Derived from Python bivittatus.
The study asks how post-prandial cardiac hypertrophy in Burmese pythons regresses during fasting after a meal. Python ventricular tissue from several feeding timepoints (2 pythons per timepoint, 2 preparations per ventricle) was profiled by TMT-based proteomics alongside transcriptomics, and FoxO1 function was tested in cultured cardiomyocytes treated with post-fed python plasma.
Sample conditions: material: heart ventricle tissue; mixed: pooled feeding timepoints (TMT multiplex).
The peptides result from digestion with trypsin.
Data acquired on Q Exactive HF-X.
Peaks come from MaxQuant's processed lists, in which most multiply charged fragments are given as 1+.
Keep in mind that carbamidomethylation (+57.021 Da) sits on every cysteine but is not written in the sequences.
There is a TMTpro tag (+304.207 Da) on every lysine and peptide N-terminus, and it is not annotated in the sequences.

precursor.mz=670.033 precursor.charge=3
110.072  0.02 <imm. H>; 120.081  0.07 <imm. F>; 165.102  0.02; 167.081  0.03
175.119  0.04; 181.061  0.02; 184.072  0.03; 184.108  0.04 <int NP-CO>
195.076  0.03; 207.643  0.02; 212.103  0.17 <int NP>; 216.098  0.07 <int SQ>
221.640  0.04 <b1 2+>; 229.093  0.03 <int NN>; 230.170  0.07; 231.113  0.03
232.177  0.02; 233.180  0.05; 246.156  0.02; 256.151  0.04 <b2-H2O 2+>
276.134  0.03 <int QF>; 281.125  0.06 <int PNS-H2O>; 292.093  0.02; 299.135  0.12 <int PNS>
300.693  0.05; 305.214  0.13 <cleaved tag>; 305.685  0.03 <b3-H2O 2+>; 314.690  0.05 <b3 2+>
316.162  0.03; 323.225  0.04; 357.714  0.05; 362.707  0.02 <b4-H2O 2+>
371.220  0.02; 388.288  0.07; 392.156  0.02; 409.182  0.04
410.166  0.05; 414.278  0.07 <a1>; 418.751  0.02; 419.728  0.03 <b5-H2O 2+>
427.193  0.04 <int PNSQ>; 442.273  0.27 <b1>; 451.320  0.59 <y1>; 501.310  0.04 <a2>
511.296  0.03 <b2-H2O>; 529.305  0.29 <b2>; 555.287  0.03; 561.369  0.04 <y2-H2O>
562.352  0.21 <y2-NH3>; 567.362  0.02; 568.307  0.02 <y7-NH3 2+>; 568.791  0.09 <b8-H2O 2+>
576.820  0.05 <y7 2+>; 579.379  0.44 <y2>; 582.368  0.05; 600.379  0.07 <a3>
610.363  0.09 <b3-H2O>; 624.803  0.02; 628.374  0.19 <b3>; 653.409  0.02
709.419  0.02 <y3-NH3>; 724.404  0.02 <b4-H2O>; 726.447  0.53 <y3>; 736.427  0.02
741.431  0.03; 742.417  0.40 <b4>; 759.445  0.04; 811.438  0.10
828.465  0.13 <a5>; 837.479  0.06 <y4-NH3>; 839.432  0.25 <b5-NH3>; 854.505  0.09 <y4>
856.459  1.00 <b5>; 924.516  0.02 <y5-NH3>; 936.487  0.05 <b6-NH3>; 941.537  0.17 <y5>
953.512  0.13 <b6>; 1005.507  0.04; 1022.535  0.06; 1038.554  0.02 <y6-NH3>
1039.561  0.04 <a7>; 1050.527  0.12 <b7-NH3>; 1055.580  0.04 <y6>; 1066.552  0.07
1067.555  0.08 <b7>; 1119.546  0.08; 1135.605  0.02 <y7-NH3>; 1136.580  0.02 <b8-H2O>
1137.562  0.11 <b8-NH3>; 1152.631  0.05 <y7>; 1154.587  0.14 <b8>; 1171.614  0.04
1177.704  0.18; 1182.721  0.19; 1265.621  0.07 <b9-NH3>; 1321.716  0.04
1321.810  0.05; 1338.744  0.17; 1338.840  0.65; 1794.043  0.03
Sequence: HSVNNPNSQFQK (confidence 99%)
Modified residues: only the fixed ones
Chemical formula: C75[13C]14H140N22[15N]4O26
Monoisotopic mass: 2007.0783 Da
Intensity explained: 72%
Organism: Python bivittatus
Precursor neutral mass: 2007.077 Da